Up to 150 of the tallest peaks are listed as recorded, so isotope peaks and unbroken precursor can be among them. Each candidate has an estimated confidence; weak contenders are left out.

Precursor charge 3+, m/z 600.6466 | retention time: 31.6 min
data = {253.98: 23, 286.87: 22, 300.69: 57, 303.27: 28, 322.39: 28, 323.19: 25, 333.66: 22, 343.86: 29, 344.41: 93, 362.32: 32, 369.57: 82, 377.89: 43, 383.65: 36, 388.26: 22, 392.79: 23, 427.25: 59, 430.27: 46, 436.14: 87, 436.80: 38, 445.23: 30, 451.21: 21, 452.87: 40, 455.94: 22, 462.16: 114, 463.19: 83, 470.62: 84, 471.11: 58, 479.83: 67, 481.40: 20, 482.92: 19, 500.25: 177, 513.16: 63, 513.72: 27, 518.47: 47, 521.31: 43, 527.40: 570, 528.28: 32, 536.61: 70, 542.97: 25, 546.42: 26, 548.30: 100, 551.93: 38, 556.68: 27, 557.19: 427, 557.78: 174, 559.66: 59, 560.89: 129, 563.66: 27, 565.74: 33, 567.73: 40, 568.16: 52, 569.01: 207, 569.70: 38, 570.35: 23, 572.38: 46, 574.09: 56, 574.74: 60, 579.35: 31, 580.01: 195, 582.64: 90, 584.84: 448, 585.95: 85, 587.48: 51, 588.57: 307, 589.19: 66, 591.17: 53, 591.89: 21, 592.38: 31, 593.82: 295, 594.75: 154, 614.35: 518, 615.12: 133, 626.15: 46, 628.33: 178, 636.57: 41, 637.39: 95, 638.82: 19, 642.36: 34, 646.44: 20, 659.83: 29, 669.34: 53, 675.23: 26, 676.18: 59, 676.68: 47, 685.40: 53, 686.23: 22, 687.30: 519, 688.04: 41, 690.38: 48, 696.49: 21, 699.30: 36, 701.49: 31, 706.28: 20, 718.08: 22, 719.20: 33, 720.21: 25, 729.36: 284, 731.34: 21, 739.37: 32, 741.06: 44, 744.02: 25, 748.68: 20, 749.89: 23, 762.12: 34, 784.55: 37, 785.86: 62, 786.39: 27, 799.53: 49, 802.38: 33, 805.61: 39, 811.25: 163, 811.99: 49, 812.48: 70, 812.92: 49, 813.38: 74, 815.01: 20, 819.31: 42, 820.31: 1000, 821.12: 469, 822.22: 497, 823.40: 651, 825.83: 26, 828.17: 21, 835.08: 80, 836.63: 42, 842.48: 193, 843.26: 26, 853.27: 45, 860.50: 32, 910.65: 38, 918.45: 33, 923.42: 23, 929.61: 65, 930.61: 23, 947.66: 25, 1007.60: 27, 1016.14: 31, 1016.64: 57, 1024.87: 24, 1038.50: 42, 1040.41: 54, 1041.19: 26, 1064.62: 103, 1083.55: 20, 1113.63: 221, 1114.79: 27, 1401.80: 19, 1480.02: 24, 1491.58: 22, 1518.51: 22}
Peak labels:
527.40 → y5
687.30 → b4
614.35 → y6
584.84 → b9-H2O^2+
557.19 → y11^2+
593.82 → b9^2+
729.36 → y7
1113.63 → y11
842.48 → y8
628.33 → b10-H2O^2+
548.30 → y11-H2O^2+
637.39 → b10^2+
344.41 → b4^2+
436.14 → b6^2+
572.38 → a3
430.27 → y4
784.55 → b5
362.32 → b1
528.28 → y5 M+1
1114.79 → y11 M+1
Proposed sequence: (tmtpro)-GTHSPSSLDSPPASR, probability 0.99
Calculated mass: 1798.9134 Da
Matched intensity: 32%
Source protein: Phakinin (Bfsp2, Q6NVD9)
Position in protein: 30-44
Residues the ladder does not order: T2-S4, P12-R15

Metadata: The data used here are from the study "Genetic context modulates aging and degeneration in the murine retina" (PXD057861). Taxonomy: Mus musculus. Half retinas extracted in methanol:acetonitrile:water, protein pellets resolubilized, reduced, alkylated, trypsin digested, C18 cleaned, TMTpro 16-plex labelled with pooled carrier; nanoLC 180 min on Orbitrap Eclipse with FAIMS, SPS MS3 real-time search, positive mode. Recorded for this sample: material: retina; mixed conditions: nine mouse strains at 4, 12 and 18 months, both sexes, plus pooled carrier channel. Digestion enzyme: trypsin. Note that the data were acquired on Orbitrap Eclipse with CID fragmentation. The fragment scans are low resolution (about ±0.5 m/z).